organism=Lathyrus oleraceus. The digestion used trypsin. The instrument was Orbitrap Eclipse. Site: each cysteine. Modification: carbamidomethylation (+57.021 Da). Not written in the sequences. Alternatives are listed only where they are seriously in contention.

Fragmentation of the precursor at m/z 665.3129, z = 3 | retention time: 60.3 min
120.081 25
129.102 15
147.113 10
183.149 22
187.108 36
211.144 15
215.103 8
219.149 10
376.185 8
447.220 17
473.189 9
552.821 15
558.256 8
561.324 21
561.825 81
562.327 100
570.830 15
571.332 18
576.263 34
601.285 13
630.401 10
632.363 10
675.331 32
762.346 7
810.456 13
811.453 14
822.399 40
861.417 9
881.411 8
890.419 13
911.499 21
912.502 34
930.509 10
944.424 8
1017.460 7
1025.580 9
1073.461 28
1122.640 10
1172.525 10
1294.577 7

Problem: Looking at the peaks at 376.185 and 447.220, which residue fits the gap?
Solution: The separation is 71.035, consistent with alanine (A) at residue mass 71.037.

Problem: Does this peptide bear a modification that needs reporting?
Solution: No.

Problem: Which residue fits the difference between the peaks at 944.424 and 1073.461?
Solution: Taking the difference yields 129.037, in agreement with glutamate (E), residue mass 129.043.

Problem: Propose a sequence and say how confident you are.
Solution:
1. DVEEVKEDEVFVEANDK, 99%

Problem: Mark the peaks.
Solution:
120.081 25 F immonium
129.102 15 y1-H2O
147.113 10 y1
183.149 22 unknown
187.108 36 a2
211.144 15 unknown
215.103 8 b2
219.149 10 unknown
376.185 8 y3
447.220 17 y4
473.189 9 b4
552.821 15 unknown
558.256 8 y5-H2O
561.324 21 unknown
561.825 81 unknown
562.327 100 unknown
570.830 15 unknown
571.332 18 unknown
576.263 34 y5
601.285 13 unknown
630.401 10 unknown
632.363 10 unknown
675.331 32 y6
762.346 7 unknown
810.456 13 unknown
811.453 14 unknown
822.399 40 y7
861.417 9 unknown
881.411 8 y15-H2O++
890.419 13 y15++
911.499 21 unknown
912.502 34 unknown
930.509 10 unknown
944.424 8 b8
1017.460 7 unknown
1025.580 9 unknown
1073.461 28 b9
1122.640 10 unknown
1172.525 10 b10
1294.577 7 y11